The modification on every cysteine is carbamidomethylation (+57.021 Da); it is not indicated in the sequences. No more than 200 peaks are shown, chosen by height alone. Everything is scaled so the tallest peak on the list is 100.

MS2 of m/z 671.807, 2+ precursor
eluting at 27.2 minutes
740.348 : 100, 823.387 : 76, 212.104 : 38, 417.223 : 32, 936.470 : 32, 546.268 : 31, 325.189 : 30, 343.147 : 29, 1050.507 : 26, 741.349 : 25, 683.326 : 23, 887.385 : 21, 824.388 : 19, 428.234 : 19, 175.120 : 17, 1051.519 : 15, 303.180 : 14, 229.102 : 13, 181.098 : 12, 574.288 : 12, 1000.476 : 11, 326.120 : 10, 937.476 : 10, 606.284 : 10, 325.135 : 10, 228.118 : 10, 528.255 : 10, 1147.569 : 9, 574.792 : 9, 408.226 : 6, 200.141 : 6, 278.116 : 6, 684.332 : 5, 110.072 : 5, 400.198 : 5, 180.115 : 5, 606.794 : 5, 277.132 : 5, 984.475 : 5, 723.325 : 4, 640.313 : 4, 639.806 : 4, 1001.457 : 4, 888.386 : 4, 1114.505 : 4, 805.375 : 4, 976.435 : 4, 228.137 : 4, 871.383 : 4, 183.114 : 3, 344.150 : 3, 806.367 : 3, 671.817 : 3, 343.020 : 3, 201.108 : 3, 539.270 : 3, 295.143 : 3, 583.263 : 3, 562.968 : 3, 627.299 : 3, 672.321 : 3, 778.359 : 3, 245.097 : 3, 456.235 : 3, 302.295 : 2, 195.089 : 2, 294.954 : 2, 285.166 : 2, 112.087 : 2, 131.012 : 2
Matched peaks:
m/z 175.12: y1
m/z 303.18: y2
m/z 417.22: y3
m/z 546.27: y4
m/z 683.33: y5
m/z 740.35: y6
m/z 887.39: y7
m/z 1000.48: y8
m/z 1114.51: y9
m/z 606.28: y10++
m/z 229.10: b2
m/z 343.15: b3
m/z 456.24: b4
m/z 400.20: y3-NH3
m/z 528.26: y4-H2O
m/z 723.33: y6-NH3
m/z 823.39: y7-CH4SO
m/z 936.47: y8-CH4SO
m/z 1050.51: y9-CH4SO
m/z 1147.57: y10-CH4SO
m/z 574.29: y10-CH4SO++
m/z 325.14: b3-H2O
m/z 326.12: b3-NH3
m/z 539.27: b5-CH4SO
m/z 976.44: b9-CH4SO
m/z 201.11: a2
m/z 428.23: a4
m/z 639.81: p-CH4SO++
m/z 195.09: int GH
m/z 200.14: int NL-CO
m/z 212.10: int PN
m/z 228.14: int NL
m/z 325.19: int PNL
m/z 110.07: immonium H
m/z 112.09: immonium R-NH3
m/z 344.15: b3 isotope
m/z 574.79: y10-CH4SO++ isotope
m/z 640.31: p-CH4SO++ isotope
m/z 684.33: y5 isotope
m/z 741.35: y6 isotope
m/z 824.39: y7-CH4SO isotope
m/z 888.39: y7 isotope
m/z 937.48: y8-CH4SO isotope
m/z 1051.52: y9-CH4SO isotope
ID: MPNLM(+15.99)GHENQR (near certain)
Mods: oxidation on M5 | Molecular formula: C53H87N19O18S2 | Stretches of unproven order: none

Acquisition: The sample originates from Homo sapiens. The proteins had been digested by trypsin. Peptides were fragmented with HCD.